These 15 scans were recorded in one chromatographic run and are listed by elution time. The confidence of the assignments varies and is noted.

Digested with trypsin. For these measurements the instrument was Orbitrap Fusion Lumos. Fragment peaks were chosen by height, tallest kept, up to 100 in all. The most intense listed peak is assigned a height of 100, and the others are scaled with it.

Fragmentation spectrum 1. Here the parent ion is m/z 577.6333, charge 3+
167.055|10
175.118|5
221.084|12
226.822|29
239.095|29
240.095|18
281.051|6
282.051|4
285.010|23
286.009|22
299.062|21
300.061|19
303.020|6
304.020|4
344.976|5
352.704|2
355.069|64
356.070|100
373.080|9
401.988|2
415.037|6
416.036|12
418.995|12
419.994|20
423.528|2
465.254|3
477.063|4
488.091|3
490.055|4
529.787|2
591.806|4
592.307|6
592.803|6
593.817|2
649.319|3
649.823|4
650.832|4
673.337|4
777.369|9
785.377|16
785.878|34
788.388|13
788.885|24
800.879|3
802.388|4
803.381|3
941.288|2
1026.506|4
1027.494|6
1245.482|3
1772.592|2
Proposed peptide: [+304.2071]-QDRPQQ[+0.9840]QNQQR
Reliability: probable
Elemental formula: C63[13C]7H116N24[15N]2O25; Theoretical neutral mass: 1729.8780 Da; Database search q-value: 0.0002
Fragment matches:
y1 175.118
y5 673.337
y6 802.388
y8 1027.494
y9²⁺ 592.307
y10²⁺ 649.823
b3²⁺ 352.704
b5²⁺ 465.254
b6²⁺ 529.787
b7²⁺ 593.817
b8²⁺ 650.832

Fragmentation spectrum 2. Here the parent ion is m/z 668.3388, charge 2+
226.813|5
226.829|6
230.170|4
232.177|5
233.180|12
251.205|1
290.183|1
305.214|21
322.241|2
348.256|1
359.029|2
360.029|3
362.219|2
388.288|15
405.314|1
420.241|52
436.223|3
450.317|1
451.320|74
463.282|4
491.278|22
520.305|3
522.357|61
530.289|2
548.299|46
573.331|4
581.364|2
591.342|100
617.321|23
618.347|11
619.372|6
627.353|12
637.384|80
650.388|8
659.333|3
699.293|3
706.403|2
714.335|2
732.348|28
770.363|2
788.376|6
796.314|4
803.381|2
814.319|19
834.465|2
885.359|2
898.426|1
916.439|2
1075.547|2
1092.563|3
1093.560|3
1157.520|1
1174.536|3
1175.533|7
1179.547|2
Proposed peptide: [+304.2071]-DAGC[+47.9847]DAK[+304.2071]
Reliability: probable
Elemental formula: C41[13C]14H92N10[15N]4O21S; Theoretical neutral mass: 1334.6633 Da; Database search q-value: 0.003
Fragment matches:
y1 451.320
y2 522.357
y3 637.384
y4 788.376
y6 916.439
b1 420.241
b2 491.278
b3 548.299
b4 699.293
b5 814.319
b6 885.359
y3-H2O 619.372
y4-H2O 770.363
y6-H2O 898.426
b3-H2O 530.289
b5-H2O 796.314
a2 463.282
a3 520.305
parent-H2O²⁺ 659.333
intact tag 305.214

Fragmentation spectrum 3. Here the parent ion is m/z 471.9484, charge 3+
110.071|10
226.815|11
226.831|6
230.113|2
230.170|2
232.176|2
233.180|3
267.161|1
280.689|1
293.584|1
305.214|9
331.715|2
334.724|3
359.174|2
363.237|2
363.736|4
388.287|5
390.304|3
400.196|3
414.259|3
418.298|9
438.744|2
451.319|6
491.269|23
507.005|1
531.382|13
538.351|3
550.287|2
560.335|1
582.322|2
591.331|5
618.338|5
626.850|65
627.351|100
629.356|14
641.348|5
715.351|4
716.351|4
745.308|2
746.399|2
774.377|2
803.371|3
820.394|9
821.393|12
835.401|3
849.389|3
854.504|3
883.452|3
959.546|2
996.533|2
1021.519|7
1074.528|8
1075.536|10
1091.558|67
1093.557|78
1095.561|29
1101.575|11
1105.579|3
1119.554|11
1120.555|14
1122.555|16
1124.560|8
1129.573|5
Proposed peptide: [+304.2071]-LLHGESK[+304.2071] and a sodium ion in place of a proton (+21.982 Da), position not fixed by the fragments
Reliability: possible
Fragment matches:
y1 451.319
y2 538.351
y4 746.399
y5 883.452
y6 996.533
b1 418.298
b2 531.382
b3²⁺ 334.724
b4²⁺ 363.237
b5²⁺ 438.744
a1 390.304
immonium H 110.071
intact tag 305.214

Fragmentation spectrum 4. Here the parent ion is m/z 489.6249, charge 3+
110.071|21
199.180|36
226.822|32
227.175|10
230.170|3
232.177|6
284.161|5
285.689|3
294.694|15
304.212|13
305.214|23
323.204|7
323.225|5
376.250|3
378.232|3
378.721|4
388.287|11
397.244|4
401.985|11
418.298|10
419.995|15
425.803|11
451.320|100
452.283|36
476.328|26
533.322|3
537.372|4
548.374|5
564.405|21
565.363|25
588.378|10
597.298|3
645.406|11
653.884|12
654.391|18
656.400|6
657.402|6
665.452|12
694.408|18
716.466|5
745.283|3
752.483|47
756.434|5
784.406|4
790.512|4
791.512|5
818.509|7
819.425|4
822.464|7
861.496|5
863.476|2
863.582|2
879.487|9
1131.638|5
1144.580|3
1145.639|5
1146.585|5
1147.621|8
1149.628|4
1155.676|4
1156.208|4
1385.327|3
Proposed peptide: [+304.2071]-FIQ[+0.9840]QGHK[+304.2071]
Reliability: confident
Elemental formula: C55[13C]14H109N13[15N]4O17; Theoretical neutral mass: 1465.8538 Da; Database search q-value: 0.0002
Fragment matches:
y1 451.320
y2 588.378
y2²⁺ 294.694
y3 645.406
y3²⁺ 323.204
b1 452.283
b2 565.363
b3 694.408
b4 822.464
b5 879.487
y4-NH3 756.434
y4-NH3²⁺ 378.721
a2 537.372
immonium H 110.071
intact tag 305.214

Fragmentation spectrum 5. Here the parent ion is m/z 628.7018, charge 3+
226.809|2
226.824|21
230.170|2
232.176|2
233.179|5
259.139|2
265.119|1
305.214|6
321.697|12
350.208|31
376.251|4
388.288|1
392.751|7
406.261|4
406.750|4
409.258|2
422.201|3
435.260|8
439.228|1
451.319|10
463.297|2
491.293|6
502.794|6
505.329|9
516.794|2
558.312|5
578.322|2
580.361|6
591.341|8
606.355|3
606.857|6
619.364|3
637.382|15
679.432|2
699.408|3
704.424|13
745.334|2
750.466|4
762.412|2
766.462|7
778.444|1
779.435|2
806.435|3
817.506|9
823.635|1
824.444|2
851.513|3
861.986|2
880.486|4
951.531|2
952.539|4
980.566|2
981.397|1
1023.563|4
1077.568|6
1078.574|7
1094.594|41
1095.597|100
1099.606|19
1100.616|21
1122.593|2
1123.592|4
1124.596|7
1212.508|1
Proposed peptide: [+304.2071]-TVHGIGYTLGEK[+304.2071] isolated at M+1
Reliability: confident
Elemental formula: C73[13C]14H141N17[15N]4O24; Theoretical neutral mass: 1882.0809 Da; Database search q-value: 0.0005
Fragment matches:
y1 451.319
y2 580.361
y3 637.382
y4 750.466
y5 851.513
b1 406.261
b2 505.329
b3²⁺ 321.697
b4 699.408
b4²⁺ 350.208
b5²⁺ 406.750
b6²⁺ 435.260
b7²⁺ 516.794
b8-H2O²⁺ 558.312
intact tag 305.214

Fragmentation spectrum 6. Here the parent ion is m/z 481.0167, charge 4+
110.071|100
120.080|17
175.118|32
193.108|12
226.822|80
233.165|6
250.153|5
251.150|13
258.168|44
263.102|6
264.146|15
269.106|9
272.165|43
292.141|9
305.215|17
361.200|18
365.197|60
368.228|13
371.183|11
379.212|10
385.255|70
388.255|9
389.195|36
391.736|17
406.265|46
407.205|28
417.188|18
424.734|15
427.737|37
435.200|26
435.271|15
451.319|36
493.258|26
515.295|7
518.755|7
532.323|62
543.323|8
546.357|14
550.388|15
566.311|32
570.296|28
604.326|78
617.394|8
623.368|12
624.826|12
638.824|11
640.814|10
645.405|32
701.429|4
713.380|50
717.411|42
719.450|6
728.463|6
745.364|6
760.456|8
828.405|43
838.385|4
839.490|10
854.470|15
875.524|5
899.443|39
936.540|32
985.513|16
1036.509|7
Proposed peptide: [+304.2071]-PSDIHMPGHIFPIR
Reliability: confident
Elemental formula: C82[13C]7H138N22[15N]2O21S; Theoretical neutral mass: 1920.0365 Da; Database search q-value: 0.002
Fragment matches:
y1 175.118
y3 385.255
y4 532.323
y5 645.405
y6²⁺ 391.736
y7 839.490
y8 936.540
b3 604.326
b4 717.411
b5 854.470
b5²⁺ 427.737
b6 985.513
b6²⁺ 493.258
b8²⁺ 570.296
b9²⁺ 638.824
y3-NH3 368.228
y4-NH3 515.295
int(IH) 251.150
int(HM) 269.106
int(PGH) 292.141
immonium H 110.071
immonium F 120.080
intact tag 305.215

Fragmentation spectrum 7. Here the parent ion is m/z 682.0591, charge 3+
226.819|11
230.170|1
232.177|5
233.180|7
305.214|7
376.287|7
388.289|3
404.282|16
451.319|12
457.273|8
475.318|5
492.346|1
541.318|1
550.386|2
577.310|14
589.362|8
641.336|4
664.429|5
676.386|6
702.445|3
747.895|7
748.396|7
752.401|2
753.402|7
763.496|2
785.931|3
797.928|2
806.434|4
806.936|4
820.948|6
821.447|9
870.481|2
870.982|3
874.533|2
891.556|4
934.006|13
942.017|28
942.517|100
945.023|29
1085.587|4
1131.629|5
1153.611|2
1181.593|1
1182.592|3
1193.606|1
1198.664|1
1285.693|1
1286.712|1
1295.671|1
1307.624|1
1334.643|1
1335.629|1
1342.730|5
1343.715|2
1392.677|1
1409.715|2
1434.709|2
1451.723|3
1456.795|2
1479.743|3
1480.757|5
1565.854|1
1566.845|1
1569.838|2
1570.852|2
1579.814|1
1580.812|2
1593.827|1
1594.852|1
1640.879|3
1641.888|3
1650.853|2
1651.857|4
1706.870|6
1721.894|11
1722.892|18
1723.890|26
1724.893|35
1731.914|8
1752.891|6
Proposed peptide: [+304.2071]-VANLGSLGDQVNVK[+304.2071] plus a sodium ion in place of a proton (+21.982 Da), site not determined
Reliability: probable
Fragment matches:
y1 451.319
y2 550.386
y3 664.429
y4 763.496
y5 891.556
y7 1085.587
y8 1198.664
y9 1285.693
y10 1342.730
y12 1569.838
y13 1640.879
y13²⁺ 820.948
b1 404.282
b2 475.318
b3 589.362
b4 702.445
b9 1153.611
y5-NH3 874.533
a1 376.287
parent-NH3³⁺ 676.386
intact tag 305.214
y13²⁺ iso1 821.447
y12 iso1 1570.852
y13 iso1 1641.888

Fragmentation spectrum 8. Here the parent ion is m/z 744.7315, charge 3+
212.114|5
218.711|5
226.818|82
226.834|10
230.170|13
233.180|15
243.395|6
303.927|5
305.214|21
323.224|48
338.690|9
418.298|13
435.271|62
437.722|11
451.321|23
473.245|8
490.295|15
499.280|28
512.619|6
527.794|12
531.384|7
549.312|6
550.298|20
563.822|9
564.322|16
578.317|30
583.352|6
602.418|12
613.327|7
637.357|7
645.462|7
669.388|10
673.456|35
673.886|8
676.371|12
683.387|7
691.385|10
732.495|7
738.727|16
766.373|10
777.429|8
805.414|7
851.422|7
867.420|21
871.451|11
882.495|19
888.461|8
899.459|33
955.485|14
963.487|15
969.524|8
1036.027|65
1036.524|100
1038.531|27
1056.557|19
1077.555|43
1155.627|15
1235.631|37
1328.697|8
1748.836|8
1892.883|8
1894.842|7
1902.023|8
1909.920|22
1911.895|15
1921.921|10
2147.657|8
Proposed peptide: [+304.2071]-NAWESAIVSSPHVFVAGR isolated at M+1
Reliability: probable
Elemental formula: C95[13C]7H156N26[15N]2O28; Theoretical neutral mass: 2230.1819 Da; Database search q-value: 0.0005
Fragment matches:
y5 549.312
y8 882.495
y9 969.524
y10 1056.557
y11 1155.627
y11²⁺ 578.317
y16²⁺ 871.451
b2 490.295
b3 676.371
b4 805.414
b6 963.487
parent-NH3³⁺ 738.727
intact tag 305.214

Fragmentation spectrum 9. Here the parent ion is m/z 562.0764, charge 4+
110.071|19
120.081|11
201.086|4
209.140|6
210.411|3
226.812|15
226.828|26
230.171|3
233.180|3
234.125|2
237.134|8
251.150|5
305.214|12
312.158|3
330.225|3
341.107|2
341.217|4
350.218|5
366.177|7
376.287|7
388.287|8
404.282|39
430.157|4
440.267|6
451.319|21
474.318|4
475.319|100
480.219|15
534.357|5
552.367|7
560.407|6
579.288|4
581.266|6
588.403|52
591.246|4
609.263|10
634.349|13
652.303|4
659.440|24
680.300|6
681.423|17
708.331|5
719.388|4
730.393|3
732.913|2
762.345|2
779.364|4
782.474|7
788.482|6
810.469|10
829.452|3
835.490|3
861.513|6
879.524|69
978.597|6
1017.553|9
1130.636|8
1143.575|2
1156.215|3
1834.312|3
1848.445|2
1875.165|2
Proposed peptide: not identified

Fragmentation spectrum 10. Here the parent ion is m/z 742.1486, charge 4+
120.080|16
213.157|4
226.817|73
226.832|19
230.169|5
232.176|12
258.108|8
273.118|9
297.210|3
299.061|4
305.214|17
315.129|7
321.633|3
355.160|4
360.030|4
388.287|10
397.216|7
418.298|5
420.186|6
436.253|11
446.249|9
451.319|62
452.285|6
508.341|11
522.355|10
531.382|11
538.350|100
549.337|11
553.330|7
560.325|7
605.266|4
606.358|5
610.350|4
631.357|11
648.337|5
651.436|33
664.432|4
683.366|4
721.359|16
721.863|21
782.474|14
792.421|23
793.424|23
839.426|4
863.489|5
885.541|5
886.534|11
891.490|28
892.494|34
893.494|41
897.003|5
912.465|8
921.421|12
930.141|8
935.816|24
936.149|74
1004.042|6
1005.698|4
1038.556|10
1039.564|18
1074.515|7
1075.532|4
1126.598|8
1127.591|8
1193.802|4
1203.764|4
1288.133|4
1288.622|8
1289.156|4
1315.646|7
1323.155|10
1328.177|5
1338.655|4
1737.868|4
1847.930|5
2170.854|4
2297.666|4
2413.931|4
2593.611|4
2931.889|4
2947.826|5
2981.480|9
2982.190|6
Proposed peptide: [+304.2071]-FTGWYDVDLSEK[+304.2071]GVSEAK[+304.2071] with a sodium ion in place of a proton (+21.982 Da); the site is not settled
Reliability: possible
Fragment matches:
y1 451.319
y2 522.355
y11²⁺ 897.003
y12³⁺ 631.357
y13²⁺ 1004.042
b1 452.285
b2 553.330
b3 610.350
b6 1074.515
b8 1288.622
immonium F 120.080
intact tag 305.214

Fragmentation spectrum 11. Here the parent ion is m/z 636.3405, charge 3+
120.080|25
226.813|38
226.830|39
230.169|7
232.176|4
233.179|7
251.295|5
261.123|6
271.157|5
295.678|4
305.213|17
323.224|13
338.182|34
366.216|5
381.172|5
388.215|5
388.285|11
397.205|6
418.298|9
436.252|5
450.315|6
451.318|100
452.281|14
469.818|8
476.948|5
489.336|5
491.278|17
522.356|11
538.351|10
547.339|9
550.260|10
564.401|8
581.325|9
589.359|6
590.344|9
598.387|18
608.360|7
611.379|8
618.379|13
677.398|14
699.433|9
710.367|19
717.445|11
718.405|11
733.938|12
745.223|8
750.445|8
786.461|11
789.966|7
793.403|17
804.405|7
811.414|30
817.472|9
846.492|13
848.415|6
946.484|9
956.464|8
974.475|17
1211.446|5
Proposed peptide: [+304.2071]-FEQ[+0.9840]TYFSTFK[+304.2071]
Reliability: confident
Elemental formula: C79[13C]14H133N13[15N]4O25; Theoretical neutral mass: 1906.0010 Da; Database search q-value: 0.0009
Fragment matches:
y1 451.318
y2 598.387
y3 699.433
y4 786.461
b1 452.281
b2 581.325
b3 710.367
b4 811.414
b5 974.475
b4-H2O 793.403
b5-H2O 956.464
a5 946.484
immonium F 120.080
intact tag 305.213

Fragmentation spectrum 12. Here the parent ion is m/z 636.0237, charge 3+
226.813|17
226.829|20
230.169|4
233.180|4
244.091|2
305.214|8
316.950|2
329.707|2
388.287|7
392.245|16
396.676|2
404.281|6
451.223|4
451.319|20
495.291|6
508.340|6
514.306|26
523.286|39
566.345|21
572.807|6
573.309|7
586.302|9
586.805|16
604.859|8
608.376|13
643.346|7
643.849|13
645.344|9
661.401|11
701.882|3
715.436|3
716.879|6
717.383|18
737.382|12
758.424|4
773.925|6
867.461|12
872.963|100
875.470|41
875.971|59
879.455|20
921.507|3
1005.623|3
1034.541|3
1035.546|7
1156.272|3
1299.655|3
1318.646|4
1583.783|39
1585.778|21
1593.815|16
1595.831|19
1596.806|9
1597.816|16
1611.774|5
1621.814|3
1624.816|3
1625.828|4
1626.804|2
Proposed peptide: [+304.2071]-SMIQDLVGEVGK[+304.2071] with a sodium ion in place of a proton (+21.982 Da); the site is not settled
Reliability: probable
Fragment matches:
y1 451.319
y2 508.340
y7²⁺ 514.306
b1 392.245
b2 523.286
b5 879.455
b9 1299.655
a2 495.291
a3 608.376
intact tag 305.214

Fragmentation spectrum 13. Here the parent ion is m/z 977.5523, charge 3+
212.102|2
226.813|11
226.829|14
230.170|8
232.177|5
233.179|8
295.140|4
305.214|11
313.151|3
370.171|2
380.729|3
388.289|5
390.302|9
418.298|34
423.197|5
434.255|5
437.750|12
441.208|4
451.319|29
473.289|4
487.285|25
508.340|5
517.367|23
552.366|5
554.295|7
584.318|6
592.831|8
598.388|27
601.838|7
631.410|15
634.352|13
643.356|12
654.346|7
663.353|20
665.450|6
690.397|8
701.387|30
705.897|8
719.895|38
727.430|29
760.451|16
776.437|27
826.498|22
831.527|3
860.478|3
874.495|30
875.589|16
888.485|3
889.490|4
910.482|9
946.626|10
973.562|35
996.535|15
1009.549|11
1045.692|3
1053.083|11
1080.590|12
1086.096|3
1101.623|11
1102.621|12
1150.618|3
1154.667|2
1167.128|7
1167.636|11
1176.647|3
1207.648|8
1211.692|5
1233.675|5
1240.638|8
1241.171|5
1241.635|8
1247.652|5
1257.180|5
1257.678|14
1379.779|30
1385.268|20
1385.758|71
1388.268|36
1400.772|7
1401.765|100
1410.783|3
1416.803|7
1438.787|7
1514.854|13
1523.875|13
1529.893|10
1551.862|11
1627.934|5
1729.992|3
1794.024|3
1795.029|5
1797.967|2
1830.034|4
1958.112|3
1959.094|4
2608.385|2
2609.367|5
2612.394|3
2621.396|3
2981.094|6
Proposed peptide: no peptide assigned

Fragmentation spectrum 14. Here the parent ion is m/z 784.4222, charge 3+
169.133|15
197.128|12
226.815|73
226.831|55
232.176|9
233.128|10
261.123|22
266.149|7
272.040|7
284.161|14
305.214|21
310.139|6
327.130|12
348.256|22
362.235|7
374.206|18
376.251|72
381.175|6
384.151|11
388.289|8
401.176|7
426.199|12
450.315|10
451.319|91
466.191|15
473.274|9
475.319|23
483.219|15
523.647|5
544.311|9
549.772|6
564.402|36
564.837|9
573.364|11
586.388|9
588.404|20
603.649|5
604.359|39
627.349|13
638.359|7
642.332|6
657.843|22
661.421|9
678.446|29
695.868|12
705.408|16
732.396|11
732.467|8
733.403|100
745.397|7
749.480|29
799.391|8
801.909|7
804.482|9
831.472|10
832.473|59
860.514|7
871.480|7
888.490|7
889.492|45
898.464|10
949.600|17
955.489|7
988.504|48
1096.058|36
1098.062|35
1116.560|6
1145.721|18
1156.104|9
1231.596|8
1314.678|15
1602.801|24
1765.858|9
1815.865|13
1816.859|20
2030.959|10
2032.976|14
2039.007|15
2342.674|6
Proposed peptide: unidentified

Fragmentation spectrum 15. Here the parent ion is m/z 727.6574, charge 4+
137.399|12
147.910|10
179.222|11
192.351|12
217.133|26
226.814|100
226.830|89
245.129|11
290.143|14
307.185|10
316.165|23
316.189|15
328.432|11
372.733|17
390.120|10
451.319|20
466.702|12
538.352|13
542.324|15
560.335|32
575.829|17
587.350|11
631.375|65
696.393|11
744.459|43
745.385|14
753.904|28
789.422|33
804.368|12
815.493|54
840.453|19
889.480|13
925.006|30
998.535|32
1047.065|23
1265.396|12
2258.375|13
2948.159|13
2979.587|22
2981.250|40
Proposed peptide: [+304.2071]-PASALAPFAVTADELGEALK[+304.2071]DGR
Reliability: probable
Elemental formula: C117[13C]14H213N29[15N]4O40; Theoretical neutral mass: 2906.5999 Da; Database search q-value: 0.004
Fragment matches:
y10²⁺ 696.393
y11²⁺ 753.904
y12²⁺ 789.422
y14²⁺ 889.480
y15²⁺ 925.006
y16²⁺ 998.535
y17²⁺ 1047.065
b3 560.335
b4 631.375
b5 744.459
b6 815.493
y11-NH3²⁺ 745.385
b3-H2O 542.324
int(PF-CO) 217.133
int(PF) 245.129
int(APF) 316.165